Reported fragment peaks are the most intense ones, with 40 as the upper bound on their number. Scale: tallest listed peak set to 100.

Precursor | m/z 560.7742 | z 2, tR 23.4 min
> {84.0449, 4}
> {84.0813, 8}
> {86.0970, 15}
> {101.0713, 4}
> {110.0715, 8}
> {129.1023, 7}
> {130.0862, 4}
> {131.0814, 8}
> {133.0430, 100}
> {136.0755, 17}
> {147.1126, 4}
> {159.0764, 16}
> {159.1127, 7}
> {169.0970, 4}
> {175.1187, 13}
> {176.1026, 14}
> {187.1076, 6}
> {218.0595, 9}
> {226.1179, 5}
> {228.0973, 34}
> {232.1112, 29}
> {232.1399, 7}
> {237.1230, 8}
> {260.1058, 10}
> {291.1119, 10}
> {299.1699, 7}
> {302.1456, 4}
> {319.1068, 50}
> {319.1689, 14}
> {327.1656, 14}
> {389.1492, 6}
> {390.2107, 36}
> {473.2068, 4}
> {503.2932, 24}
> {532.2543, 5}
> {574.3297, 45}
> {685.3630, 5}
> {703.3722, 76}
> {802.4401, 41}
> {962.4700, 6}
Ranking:
#1 TGC[Carbamidomethyl]VEAIASGR: 0.99
Mods: carbamidomethylation on C3; Chemical formula: C44H77N15O17S; Monoisotopic mass: 1119.5343 Da; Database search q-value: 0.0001; Source protein: N-acetylmannosamine kinase (nanK, Q8X9H0); Position in protein: 171-181; Species: Escherichia coli; Order not fixed by the main ion series: T1-G2
Annotation: immonium C(cam) at 133.0430 | y(7) at 703.3722 | b(3) at 319.1068 | y(6) at 574.3297 | y(8) at 802.4401 | y(4) at 390.2107 | C[Carbamidomethyl]V-CO internal at 232.1112 | y(5) at 503.2932 | b(2) at 159.0764 | immonium L/I at 86.0970 | y(3) at 319.1689 | y(1) at 175.1187 | C[Carbamidomethyl]V internal at 260.1058 | a(3) at 291.1119 | GC[Carbamidomethyl] internal at 218.0595 | a(2) at 131.0814 | y(2) at 232.1399 | C[Carbamidomethyl]VE internal at 389.1492 | y(9) at 962.4700 | y(7)-H2O at 685.3630 | immonium E-H2O at 84.0449 | y(3)-NH3 at 302.1456

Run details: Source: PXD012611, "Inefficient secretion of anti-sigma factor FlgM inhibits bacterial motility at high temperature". The sample comes from Escherichia coli. Sample conditions: run type: fraction series; material: cells; pool: peptides of all growth temperatures (37°C and 42°C); extract: high pH reversed-phase peptide fraction. Protease: trypsin. The spectra were recorded on Q Exactive.